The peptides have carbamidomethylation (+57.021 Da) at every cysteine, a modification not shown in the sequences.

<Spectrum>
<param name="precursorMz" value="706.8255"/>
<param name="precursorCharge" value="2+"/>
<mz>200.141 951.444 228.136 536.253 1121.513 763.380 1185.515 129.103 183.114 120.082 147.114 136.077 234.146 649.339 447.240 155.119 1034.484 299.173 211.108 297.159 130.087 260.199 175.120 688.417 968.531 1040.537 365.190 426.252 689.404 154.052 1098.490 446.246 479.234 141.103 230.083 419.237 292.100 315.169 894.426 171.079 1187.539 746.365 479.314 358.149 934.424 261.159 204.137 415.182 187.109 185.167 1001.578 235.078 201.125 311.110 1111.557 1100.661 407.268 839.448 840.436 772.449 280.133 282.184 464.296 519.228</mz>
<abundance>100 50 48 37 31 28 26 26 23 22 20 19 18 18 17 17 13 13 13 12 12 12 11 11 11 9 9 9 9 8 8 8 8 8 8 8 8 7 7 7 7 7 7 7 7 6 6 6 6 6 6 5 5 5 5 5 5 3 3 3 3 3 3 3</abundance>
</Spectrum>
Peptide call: NLSM[+15.9949]GMNLGNMSK [99%]
Modified residues: oxidation on M4
Intensity explained: 64%
Bond coverage: 11 of 12
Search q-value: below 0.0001
Stretches of unproven order: N1-L2
Fragment ions:
y1-18: 129.103
y1-17: 130.087
y1: 147.114
internal LS-18: 183.114
a2: 200.141
internal LS: 201.125
b2-17: 211.108
b2: 228.136
y2: 234.146
internal SM[+15.9949]: 235.078
internal SM[+15.9949]G: 292.100
b3-18: 297.159
b3: 315.169
y3: 365.190
y4: 479.234
b5: 519.228
y5: 536.253
y6: 649.339
y7-17: 746.365
y7: 763.380
y8: 894.426
b9: 934.424
y9: 951.444
y10-64: 1034.484
y10: 1098.490
y11-64: 1121.513
y11: 1185.515

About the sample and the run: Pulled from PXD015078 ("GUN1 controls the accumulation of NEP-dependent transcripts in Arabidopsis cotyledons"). Material from Arabidopsis thaliana was analysed. Recorded for this sample: strain: Col-0; genotype: wild type; material: seedlings (cotyledons); treatment: lincomycin; time: 6 days after sowing; extract: soluble protein fraction. The sample was digested using trypsin. Data were collected on Q Exactive.